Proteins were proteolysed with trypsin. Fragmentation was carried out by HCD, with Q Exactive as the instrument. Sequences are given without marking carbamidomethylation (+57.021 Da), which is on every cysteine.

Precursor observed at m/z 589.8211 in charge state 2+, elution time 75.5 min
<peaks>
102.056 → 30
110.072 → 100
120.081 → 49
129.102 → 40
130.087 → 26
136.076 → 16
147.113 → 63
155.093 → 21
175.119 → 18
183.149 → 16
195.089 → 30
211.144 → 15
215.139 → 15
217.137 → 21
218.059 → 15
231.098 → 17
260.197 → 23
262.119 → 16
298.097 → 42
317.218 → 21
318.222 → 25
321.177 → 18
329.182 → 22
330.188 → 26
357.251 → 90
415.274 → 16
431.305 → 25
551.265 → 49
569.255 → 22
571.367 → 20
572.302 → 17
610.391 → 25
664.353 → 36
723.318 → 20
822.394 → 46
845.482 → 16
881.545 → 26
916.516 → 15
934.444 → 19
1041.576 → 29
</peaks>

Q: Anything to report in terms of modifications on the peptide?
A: No, none to report.

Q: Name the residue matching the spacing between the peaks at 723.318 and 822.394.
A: The residue matching the gap of 99.076 is valine (V), residue mass 99.068.

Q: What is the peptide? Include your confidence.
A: {"HCGITPGVPLK": "99%"}

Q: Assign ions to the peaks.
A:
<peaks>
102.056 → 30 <?>
110.072 → 100 <imm H>
120.081 → 49 <?>
129.102 → 40 <y1-18>
130.087 → 26 <y1-17>
136.076 → 16 <?>
147.113 → 63 <y1>
155.093 → 21 <?>
175.119 → 18 <?>
183.149 → 16 <int. PL-28>
195.089 → 30 <?>
211.144 → 15 <int. PL>
215.139 → 15 <int. IT>
217.137 → 21 <?>
218.059 → 15 <int. CG>
231.098 → 17 <?>
260.197 → 23 <y2>
262.119 → 16 <?>
298.097 → 42 <b2>
317.218 → 21 <?>
318.222 → 25 <?>
321.177 → 18 <?>
329.182 → 22 <?>
330.188 → 26 <?>
357.251 → 90 <y3>
415.274 → 16 <?>
431.305 → 25 <?>
551.265 → 49 <?>
569.255 → 22 <b5>
571.367 → 20 <?>
572.302 → 17 <?>
610.391 → 25 <y6>
664.353 → 36 <?>
723.318 → 20 <b7>
822.394 → 46 <b8>
845.482 → 16 <?>
881.545 → 26 <y9>
916.516 → 15 <?>
934.444 → 19 <?>
1041.576 → 29 <y10>
</peaks>

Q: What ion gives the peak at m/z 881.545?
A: The m/z 881.545 peak is y9, meaning the last 9 residues (GITPGVPLK), charge 1+.

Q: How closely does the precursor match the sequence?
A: Error -0.1 ppm vs. calculated m/z 589.8212.